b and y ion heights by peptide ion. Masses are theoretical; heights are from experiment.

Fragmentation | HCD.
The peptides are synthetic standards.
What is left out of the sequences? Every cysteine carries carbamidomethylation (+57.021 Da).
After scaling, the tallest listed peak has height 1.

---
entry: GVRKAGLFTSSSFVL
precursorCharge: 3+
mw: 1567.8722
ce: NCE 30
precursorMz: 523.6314
mz: [132.102,157.097,231.170,313.198,415.256,465.780,509.296,552.812,596.328,669.862,682.436,719.396,829.504,930.552,1191.648,1338.716]
intensity: [1.00,0.02,0.24,0.06,0.03,0.06,0.10,0.09,0.52,0.49,0.07,0.14,0.10,0.07,0.03,0.02]
ann: ["y1","b2","y2","b3","b8++","b9++","b10++","b11++","b12++","b13++","b7","b14++","b8","b9","b12","b13"]

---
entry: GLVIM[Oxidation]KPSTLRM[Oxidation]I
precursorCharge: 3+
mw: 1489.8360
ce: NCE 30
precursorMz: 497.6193
mz: [132.102,171.113,270.181,279.137,325.189,383.265,417.231,435.238,472.268,481.279,548.323,554.796,611.338,649.370,660.873,736.402,833.455,943.528,961.550,1108.585]
intensity: [0.01,0.47,0.21,0.02,0.01,0.01,0.06,0.05,0.02,0.27,0.05,0.73,1.00,0.04,0.87,0.06,0.88,0.01,0.14,0.03]
ann: ["y1","b2","b3","y2","y5++","b4","y7++","y3","b9++","y8++","y4","y9++","y10++","y5","y11++","y6","y7","b9","y8","y9"]

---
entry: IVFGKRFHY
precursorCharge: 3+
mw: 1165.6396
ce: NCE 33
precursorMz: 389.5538
mz: [182.081,213.160,319.140,375.706,404.217,466.208,477.751,527.285,622.310,750.405,807.426,954.494]
intensity: [0.18,0.11,0.16,0.05,0.27,0.06,1.00,0.30,0.12,0.11,0.89,0.27]
ann: ["y1","b2","y2","y5++","y6++","y3","y7++","y8++","y4","y5","y6","y7"]